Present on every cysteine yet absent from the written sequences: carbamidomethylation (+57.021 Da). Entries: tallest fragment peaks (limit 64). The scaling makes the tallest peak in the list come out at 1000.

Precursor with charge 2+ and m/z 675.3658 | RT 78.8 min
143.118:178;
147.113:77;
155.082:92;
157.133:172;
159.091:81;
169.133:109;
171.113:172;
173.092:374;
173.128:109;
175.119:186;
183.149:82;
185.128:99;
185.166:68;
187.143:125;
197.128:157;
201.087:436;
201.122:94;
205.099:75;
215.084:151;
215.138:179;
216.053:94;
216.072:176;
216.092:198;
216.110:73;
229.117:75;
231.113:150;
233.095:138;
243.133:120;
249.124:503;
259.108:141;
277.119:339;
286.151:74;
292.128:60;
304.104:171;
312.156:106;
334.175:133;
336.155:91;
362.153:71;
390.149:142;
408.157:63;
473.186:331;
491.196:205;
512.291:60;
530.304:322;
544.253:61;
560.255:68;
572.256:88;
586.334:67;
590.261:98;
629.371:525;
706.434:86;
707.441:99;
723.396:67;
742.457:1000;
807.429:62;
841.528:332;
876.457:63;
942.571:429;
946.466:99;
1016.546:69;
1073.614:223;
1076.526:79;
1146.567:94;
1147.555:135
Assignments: [(175.119, "y1"), (530.304, "y4"), (629.371, "y5"), (742.457, "y6"), (841.528, "y7"), (942.571, "y8"), (1073.614, "y9"), (277.119, "b2"), (408.157, "b3"), (286.151, "y2-17"), (512.291, "y4-18"), (259.108, "b2-18"), (390.149, "b3-18"), (491.196, "b4-18"), (590.261, "b5-18"), (249.124, "a2"), (173.128, "internal TV-28"), (201.122, "internal TV"), (205.099, "internal MT-28"), (215.084, "internal MT-18"), (233.095, "internal MT")]
Top hit: EFMTVLVNLQR
Match confidence: 0.99
Other possibilities: none
Mods: none; Calculated monoisotopic mass: 1348.7173 Da; Mass error: -0.2 ppm; Bond coverage: 7 of 10; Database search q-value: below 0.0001; Source protein: Laminin subunit alpha-2 (LAMA2, F1MMT2); Location: 679-689; Taxon: Bos taurus; Observed mass: 1348.717 Da; Residues the ladder does not order: E1-F2, N8-Q10

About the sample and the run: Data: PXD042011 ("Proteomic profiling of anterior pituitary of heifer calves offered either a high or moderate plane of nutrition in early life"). The sample was sourced from Bos taurus. Conditions of this sample: material: anterior pituitary; time: 21 weeks of age. Proteins were digested with trypsin. Note that the data were acquired on Q Exactive HF with HCD fragmentation.